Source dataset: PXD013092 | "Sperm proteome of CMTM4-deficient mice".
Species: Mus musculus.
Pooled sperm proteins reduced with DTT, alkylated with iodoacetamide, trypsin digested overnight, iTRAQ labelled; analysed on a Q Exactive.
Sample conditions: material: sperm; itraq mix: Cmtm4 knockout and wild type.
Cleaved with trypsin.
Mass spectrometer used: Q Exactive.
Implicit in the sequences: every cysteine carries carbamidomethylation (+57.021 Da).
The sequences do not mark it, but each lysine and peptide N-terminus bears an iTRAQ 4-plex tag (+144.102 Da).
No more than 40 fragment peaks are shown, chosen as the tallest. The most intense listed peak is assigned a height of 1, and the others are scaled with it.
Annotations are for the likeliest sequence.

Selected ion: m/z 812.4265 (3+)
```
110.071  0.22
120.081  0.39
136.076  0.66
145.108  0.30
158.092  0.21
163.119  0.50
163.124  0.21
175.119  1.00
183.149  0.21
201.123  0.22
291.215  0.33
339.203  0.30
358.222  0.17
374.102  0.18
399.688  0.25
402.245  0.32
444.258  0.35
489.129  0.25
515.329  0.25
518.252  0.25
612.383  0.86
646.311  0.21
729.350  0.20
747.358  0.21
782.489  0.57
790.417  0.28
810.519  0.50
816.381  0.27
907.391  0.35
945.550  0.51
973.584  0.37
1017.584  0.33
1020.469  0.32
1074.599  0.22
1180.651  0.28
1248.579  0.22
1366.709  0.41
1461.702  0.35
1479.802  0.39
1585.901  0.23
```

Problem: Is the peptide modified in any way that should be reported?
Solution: Nope.

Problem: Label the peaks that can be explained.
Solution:
mz,ion
175.119,y1 +R
402.245,y3 +QV
515.329,y4 +I
612.383,y5 +P
782.489,y7 +GL
945.550,y8 +Y
1074.599,y9 +E
358.222,b2 +NV
518.252,b3 +C
646.311,b4 +Q
747.358,b5 +T
907.391,b6 +C
1020.469,b7 +L
1248.579,b9 +LD
158.092,y1-NH3
729.350,b5-H2O
339.203,int. PIQ
136.076,imm(Y)
145.108,cleaved tag

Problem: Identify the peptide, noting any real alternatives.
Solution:
#1 NVCQTCLLDLEYGLPIQVR (prob. 99%)

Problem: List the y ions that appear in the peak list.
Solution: y1, y3, y4, y5, y7, y8 and y9.